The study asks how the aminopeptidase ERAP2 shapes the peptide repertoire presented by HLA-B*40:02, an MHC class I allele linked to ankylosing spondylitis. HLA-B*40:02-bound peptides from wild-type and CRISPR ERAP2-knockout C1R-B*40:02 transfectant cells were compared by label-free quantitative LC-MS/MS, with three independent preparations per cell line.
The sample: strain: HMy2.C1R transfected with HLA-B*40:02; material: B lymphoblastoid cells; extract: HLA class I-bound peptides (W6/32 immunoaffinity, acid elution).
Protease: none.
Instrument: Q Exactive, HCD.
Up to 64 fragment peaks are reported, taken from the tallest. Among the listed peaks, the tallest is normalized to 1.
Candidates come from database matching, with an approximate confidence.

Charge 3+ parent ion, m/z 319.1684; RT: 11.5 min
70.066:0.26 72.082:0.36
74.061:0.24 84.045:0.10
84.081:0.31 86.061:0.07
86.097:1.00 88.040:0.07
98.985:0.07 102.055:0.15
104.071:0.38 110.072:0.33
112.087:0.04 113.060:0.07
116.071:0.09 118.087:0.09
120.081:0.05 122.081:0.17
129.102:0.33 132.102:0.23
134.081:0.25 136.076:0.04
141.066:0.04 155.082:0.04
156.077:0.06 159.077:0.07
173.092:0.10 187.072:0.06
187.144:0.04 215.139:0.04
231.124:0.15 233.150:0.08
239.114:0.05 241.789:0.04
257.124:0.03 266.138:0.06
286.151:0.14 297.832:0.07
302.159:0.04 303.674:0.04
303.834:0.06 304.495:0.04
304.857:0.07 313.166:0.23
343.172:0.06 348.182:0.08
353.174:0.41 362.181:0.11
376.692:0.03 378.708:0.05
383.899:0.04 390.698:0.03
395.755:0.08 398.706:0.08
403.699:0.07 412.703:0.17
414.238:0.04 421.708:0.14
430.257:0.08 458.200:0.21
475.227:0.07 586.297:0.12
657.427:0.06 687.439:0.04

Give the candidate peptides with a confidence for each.
REGDKHTL (prob. 0.90)

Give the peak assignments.
- 132.102: y1
- 233.150: y2
- 286.151: b2
- 343.172: b3
- 458.200: b4
- 586.297: b5
- 362.181: b6^2+
- 412.703: b7^2+
- 215.139: y2-H2O
- 353.174: b6-H2O^2+
- 403.699: b7-H2O^2+
- 313.166: prec-H2O^3+
- 74.061: imm. T
- 84.045: imm. E-H2O
- 84.081: imm. K-NH3
- 86.097: imm. L/I
- 88.040: imm. D
- 102.055: imm. E
- 110.072: imm. H
- 112.087: imm. R-NH3

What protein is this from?
Protein S100-A6 (S100A6, P06703), residues 22 to 29.

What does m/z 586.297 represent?
The peak at m/z 586.297 belongs to b5, i.e. the first 5 residues (REGDK), charge 1+.

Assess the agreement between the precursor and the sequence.
With a calculated m/z of 319.1700, the error comes to -5.1 ppm.

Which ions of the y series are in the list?
y1 and y2.